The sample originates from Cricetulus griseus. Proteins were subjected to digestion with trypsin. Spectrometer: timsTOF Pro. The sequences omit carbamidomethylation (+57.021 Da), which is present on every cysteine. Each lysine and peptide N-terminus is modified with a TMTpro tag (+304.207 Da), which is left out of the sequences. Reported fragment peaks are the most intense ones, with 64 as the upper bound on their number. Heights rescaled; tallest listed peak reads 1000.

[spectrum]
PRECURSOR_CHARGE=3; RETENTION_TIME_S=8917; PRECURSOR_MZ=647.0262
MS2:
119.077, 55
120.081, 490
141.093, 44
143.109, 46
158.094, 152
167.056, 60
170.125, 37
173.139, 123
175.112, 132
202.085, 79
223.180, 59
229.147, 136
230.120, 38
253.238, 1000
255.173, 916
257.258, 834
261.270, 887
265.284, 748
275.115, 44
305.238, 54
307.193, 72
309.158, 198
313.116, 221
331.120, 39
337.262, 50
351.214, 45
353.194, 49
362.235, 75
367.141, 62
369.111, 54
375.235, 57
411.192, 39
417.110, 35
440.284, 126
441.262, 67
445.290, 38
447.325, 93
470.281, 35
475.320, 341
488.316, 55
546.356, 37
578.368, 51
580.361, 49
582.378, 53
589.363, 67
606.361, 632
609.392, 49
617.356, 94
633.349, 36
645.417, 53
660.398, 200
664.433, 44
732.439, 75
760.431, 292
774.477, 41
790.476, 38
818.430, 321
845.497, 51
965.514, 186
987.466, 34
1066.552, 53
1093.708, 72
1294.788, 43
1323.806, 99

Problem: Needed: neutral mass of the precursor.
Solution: Neutral mass: 1938.057 Da; formula: (m/z − 1.00728) × 3.

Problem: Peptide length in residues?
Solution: It has 15 residues.

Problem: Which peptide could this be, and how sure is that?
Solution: GLMPGLTFSNELISR 99%

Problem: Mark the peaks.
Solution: F immonium 120.081, y1-NH3 158.094, b1 362.235, y3 375.235, a2 447.325, b2 475.320, y4 488.316, a3 578.368, b3 606.361, y5 617.356, a5 732.439, b5 760.431, y7 818.430, y8 965.514, y9 1066.552

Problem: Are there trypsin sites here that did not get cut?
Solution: No missed cleavages.

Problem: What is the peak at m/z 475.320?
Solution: Assignment for m/z 475.320: b2, i.e. the first 2 residues (GL), charge 1+.

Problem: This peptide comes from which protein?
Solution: Ribonucleoside-diphosphate reductase subunit M2 (Rrm2, G3I2K8), residues 251 to 265; number of other genes with the same peptide: 1.

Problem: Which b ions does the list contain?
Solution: b1, b2, b3 and b5.